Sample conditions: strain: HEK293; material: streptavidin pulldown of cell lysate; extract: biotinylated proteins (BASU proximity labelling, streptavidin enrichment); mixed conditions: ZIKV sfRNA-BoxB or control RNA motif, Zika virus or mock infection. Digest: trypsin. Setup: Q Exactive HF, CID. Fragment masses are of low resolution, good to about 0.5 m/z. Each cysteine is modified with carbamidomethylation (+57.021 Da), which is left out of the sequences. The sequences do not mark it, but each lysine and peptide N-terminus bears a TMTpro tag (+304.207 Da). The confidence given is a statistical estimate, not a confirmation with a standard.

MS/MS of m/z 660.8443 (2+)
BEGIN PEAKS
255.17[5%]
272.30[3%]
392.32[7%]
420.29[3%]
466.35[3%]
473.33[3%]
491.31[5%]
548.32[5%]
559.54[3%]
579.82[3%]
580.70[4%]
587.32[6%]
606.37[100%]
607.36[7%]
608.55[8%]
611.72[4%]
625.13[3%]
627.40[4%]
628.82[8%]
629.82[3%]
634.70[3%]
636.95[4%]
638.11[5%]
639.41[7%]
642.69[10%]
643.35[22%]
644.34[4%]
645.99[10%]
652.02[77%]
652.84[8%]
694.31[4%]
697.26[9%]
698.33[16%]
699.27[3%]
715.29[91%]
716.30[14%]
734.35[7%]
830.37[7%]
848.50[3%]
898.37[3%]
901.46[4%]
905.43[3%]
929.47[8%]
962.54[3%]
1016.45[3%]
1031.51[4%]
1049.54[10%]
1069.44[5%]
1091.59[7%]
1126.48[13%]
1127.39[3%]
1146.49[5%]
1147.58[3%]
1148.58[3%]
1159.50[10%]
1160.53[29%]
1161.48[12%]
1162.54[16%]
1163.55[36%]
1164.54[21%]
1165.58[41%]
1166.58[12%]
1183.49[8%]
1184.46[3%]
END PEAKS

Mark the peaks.
- y2, 272.30
- y7, 587.32
- y8, 715.29
- y10, 929.47
- b1, 392.32
- b2, 491.31
- b3, 606.37
- b4, 734.35
- b6, 848.50
- b7, 905.43
- b8, 962.54
- b9, 1049.54
- b10, 1146.49
- y2-NH3, 255.17
- y8-H2O, 697.26
- y8-NH3, 698.33
- b9-H2O, 1031.51
- precursor-H2O++, 652.02
- b3 isotope, 607.36
- y8-NH3 isotope, 699.27
- y8 isotope, 716.30
- b10 isotope, 1147.58

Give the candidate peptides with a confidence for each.
SVDQGGGGSPR - almost certain

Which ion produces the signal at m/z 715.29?
The ion at m/z 715.29 is y8, corresponding to the last 8 residues (QGGGGSPR), charge 1+.